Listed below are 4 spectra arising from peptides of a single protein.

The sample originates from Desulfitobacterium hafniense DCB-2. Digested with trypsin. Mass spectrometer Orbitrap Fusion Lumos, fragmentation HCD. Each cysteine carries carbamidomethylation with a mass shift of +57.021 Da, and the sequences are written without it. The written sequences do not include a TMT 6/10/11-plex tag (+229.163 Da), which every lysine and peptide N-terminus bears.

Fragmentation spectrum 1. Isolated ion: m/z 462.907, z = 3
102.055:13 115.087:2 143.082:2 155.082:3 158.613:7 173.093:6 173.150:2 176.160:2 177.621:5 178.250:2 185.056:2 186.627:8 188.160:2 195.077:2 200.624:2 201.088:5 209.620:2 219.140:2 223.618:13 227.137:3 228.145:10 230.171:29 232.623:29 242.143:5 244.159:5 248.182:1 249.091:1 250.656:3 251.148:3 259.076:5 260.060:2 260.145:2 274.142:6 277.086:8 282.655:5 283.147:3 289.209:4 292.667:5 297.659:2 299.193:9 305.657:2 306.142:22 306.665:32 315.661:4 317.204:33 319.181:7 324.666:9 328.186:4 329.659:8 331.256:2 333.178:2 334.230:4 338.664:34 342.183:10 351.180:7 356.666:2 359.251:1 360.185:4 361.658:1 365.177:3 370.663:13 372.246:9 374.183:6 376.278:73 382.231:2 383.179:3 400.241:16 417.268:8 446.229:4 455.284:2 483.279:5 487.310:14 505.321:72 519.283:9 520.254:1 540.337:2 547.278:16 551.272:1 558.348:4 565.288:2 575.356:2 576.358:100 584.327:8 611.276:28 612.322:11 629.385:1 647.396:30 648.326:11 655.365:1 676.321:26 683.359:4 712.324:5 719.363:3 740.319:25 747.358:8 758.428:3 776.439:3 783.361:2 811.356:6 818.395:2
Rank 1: SM[+15.9949]M[+15.9949]EAAEK
Confidence: very strong, 99%
Competing matches: none in contention
Interpreted peaks:
| m/z | ion |
|---|---|
| 376.278 | y1 |
| 505.321 | y2 |
| 576.358 | y3 |
| 647.396 | y4 |
| 776.439 | y5 |
| 317.204 | b1 |
| 611.276 | b3 |
| 740.319 | b4 |
| 811.356 | b5 |
| 359.251 | y1-17 |
| 487.310 | y2-18 |
| 244.159 | y2-18^2+ |
| 558.348 | y3-18 |
| 629.385 | y4-18 |
| 758.428 | y5-18 |
| 400.241 | b2-64 |
| 446.229 | b2-18 |
| 547.278 | b3-64 |
| 676.321 | b4-64 |
| 747.358 | b5-64 |
| 818.395 | b6-64 |
| 289.209 | a1 |
| 712.324 | a4 |
| 783.361 | a5 |
| 115.087 | AA-28 internal |
| 143.082 | AA internal |
| 173.093 | EA-28 internal |
| 201.088 | EA internal |
| 249.091 | M[+15.9949]E-28 internal |
| 259.076 | M[+15.9949]E-18 internal |
| 277.086 | M[+15.9949]E internal |
| 102.055 | Imm-E |
| 230.171 | tag ion |

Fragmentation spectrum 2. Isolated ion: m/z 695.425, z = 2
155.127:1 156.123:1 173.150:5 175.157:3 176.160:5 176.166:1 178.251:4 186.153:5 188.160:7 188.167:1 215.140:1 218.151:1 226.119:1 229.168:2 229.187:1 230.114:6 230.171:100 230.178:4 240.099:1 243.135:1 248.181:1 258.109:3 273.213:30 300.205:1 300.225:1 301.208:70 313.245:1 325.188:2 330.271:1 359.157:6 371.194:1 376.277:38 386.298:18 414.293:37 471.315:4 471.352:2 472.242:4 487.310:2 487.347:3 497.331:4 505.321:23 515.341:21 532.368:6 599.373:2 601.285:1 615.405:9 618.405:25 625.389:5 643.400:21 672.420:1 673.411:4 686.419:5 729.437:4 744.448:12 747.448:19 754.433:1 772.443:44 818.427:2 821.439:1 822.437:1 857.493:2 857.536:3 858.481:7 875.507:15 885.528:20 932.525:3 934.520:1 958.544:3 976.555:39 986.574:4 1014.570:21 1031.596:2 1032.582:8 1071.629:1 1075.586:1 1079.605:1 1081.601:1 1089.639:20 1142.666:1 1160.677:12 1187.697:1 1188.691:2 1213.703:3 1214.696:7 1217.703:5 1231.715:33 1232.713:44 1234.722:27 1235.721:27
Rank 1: AITQELEK
Confidence: very strong, 99%
Competing matches: none in contention
Interpreted peaks:
| m/z | ion |
|---|---|
| 376.277 | y1 |
| 505.321 | y2 |
| 618.405 | y3 |
| 747.448 | y4 |
| 875.507 | y5 |
| 976.555 | y6 |
| 1089.639 | y7 |
| 301.208 | b1 |
| 414.293 | b2 |
| 515.341 | b3 |
| 643.400 | b4 |
| 772.443 | b5 |
| 885.528 | b6 |
| 1014.570 | b7 |
| 487.310 | y2-18 |
| 729.437 | y4-18 |
| 857.493 | y5-18 |
| 858.481 | y5-17 |
| 958.544 | y6-18 |
| 1071.629 | y7-18 |
| 497.331 | b3-18 |
| 625.389 | b4-18 |
| 754.433 | b5-18 |
| 273.213 | a1 |
| 386.298 | a2 |
| 487.347 | a3 |
| 615.405 | a4 |
| 744.448 | a5 |
| 857.536 | a6 |
| 986.574 | a7 |
| 686.419 | precursor-18^2+ |
| 215.140 | IT internal |
| 230.114 | TQ internal |
| 240.099 | QE-18 internal |
| 243.135 | EL internal |
| 258.109 | QE internal |
| 359.157 | TQE internal |
| 371.194 | QEL internal |
| 472.242 | ITQE internal |
| 230.171 | tag ion |

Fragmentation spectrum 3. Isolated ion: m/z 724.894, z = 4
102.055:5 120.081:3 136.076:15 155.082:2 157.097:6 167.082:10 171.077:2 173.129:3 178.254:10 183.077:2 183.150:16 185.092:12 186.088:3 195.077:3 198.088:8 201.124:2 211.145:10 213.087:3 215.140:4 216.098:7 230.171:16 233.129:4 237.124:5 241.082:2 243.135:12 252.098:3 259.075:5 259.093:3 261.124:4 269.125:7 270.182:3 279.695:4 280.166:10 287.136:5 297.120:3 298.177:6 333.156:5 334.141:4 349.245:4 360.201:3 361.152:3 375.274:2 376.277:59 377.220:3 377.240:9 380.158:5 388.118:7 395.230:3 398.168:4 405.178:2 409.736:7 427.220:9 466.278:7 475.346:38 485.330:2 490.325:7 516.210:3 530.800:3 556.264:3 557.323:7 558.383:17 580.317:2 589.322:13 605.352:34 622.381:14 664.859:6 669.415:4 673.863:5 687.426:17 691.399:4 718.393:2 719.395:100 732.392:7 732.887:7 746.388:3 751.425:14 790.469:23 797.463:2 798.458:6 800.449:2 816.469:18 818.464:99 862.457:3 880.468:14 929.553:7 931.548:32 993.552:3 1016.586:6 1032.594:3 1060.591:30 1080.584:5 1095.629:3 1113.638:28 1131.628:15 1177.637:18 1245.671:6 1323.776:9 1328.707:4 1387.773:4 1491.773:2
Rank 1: FLDNVIEANTYPLPSIEEM[+15.9949]VK
Confidence: very strong, 99%
Competing matches: none in contention
Interpreted peaks:
| m/z | ion |
|---|---|
| 376.277 | y1 |
| 475.346 | y2 |
| 622.381 | y3 |
| 751.425 | y4 |
| 880.468 | y5 |
| 993.552 | y6 |
| 1080.584 | y7 |
| 1177.637 | y8 |
| 589.322 | y8^2+ |
| 1387.773 | y10 |
| 377.240 | b1 |
| 490.325 | b2 |
| 605.352 | b3 |
| 719.395 | b4 |
| 818.464 | b5 |
| 931.548 | b6 |
| 1060.591 | b7 |
| 1131.628 | b8 |
| 1245.671 | b9 |
| 558.383 | y3-64 |
| 687.426 | y4-64 |
| 816.469 | y5-64 |
| 862.457 | y5-18 |
| 929.553 | y6-64 |
| 1016.586 | y7-64 |
| 1113.638 | y8-64 |
| 557.323 | y8-64^2+ |
| 580.317 | y8-18^2+ |
| 1323.776 | y10-64 |
| 800.449 | b5-18 |
| 1328.707 | b10-18 |
| 1491.773 | b11-18 |
| 349.245 | a1 |
| 691.399 | a4 |
| 790.469 | a5 |
| 1032.594 | a7 |
| 157.097 | PS-28 internal |
| 167.082 | PS-18 internal |
| 173.129 | SI-28 internal |
| 183.150 | PL-28 internal |
| 185.092 | PS internal |
| 186.088 | AN internal |
| 198.088 | NT-18 internal |
| 201.124 | SI internal |
| 211.145 | PL internal |
| 215.140 | IE-28 internal |
| 216.098 | NT internal |
| 233.129 | YP-28 internal |
| 241.082 | EE-18 internal |
| 243.135 | IE internal |
| 259.093 | EE internal |
| 261.124 | YP internal |
| 269.125 | ANT-18 internal |
| 280.166 | LPS-18 internal |
| 287.136 | ANT internal |
| 298.177 | LPS internal |
| 395.230 | PLPS internal |
| 427.220 | PSIE internal |
| 556.264 | PSIEE internal |
| 102.055 | Imm-E |
| 120.081 | Imm-F |
| 136.076 | Imm-Y |
| 230.171 | tag ion |

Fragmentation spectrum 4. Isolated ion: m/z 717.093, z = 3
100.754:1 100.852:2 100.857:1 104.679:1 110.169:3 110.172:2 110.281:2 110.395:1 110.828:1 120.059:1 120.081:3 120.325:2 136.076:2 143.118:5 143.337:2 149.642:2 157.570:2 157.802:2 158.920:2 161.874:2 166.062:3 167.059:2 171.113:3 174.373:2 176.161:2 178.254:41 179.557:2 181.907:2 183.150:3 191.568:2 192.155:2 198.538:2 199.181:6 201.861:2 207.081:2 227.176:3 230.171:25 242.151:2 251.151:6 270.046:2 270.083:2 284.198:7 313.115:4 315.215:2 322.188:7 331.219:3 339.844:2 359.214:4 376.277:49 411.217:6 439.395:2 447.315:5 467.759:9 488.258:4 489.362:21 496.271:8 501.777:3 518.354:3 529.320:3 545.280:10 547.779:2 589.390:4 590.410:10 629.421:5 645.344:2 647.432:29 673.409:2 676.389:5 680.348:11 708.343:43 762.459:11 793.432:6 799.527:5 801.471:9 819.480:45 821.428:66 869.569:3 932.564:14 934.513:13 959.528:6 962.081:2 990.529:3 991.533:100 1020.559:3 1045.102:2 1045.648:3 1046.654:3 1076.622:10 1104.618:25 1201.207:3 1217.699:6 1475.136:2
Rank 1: EEGYLLGLLLGDGTLK
Confidence: very strong, 99%
Competing matches: none in contention
Interpreted peaks:
| m/z | ion |
|---|---|
| 376.277 | y1 |
| 489.362 | y2 |
| 590.410 | y3 |
| 647.432 | y4 |
| 762.459 | y5 |
| 819.480 | y6 |
| 932.564 | y7 |
| 1045.648 | y8 |
| 359.214 | b1 |
| 488.258 | b2 |
| 545.280 | b3 |
| 708.343 | b4 |
| 821.428 | b5 |
| 934.513 | b6 |
| 991.533 | b7 |
| 1104.618 | b8 |
| 1217.699 | b9 |
| 629.421 | y4-18 |
| 315.215 | y4-18^2+ |
| 801.471 | y6-18 |
| 331.219 | a1 |
| 680.348 | a4 |
| 793.432 | a5 |
| 1076.622 | a8 |
| 143.118 | LG-28 internal |
| 171.113 | LG internal |
| 199.181 | LL-28 internal |
| 227.176 | LL internal |
| 284.198 | LLG internal |
| 136.076 | Imm-Y |
| 230.171 | tag ion |
| 1046.654 | y8 iso1 |

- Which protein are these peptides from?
  Ribonucleoside-diphosphate reductase (Dhaf_0267, B8G0R6).

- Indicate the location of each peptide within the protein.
  EEGYLLGLLLGDGTLK (395-410), SMMEAAEK (427-434), AITQELEK (480-487), FLDNVIEANTYPLPSIEEMVK (696-716).

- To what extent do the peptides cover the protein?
  Coverage by residue: 53 of 1153 (5%).